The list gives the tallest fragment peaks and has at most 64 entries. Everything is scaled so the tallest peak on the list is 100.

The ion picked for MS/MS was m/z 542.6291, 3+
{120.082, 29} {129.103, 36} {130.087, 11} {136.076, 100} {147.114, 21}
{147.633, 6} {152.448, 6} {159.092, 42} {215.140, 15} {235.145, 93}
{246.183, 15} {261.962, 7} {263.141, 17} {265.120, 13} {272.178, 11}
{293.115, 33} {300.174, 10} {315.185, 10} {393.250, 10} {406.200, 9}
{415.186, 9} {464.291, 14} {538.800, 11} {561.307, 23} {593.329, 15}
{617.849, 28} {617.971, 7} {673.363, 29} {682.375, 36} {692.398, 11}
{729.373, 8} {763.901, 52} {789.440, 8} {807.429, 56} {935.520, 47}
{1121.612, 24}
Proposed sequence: VYELWKDVEAFVK
Reliability: 99%
Alternatives: none in contention
PTMs: none; Monoisotopic mass: 1624.8501 Da; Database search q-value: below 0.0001; From protein: phosphoenolpyruvate carboxykinase (ATP) (C3Y92_12355, A0A4P6HLF3); Protein positions: 442-454; Order not shown by the fragments: none
Labelled peaks: 120.082 -> F immonium | 129.103 -> y1-H2O | 130.087 -> y1-NH3 | 136.076 -> Y immonium | 147.114 -> y1 | 159.092 -> W immonium | 235.145 -> a2 | 246.183 -> y2 | 263.141 -> b2 | 265.120 -> internal-YE-CO | 272.178 -> internal-LW-CO | 293.115 -> internal-YE | 300.174 -> internal-LW | 315.185 -> internal-WK | 393.250 -> y3 | 406.200 -> internal-YEL | 415.186 -> internal-DVEA | 464.291 -> y4 | 561.307 -> y9++ | 593.329 -> y5 | 617.849 -> y10++ | 673.363 -> y11-H2O++ | 682.375 -> y11++ | 692.398 -> y6 | 763.901 -> y12++ | 807.429 -> y7 | 935.520 -> y8 | 1121.612 -> y9

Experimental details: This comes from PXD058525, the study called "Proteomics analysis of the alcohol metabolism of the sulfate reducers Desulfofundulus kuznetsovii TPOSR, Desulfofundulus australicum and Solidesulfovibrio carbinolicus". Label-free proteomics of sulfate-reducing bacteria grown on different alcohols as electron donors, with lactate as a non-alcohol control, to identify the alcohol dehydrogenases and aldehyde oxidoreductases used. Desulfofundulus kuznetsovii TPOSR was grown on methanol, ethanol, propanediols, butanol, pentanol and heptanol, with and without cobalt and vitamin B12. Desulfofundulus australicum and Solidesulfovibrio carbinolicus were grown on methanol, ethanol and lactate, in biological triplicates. Proteolytic enzyme: trypsin. Recorded with HCD fragmentation (instrument: Orbitrap Exploris 480).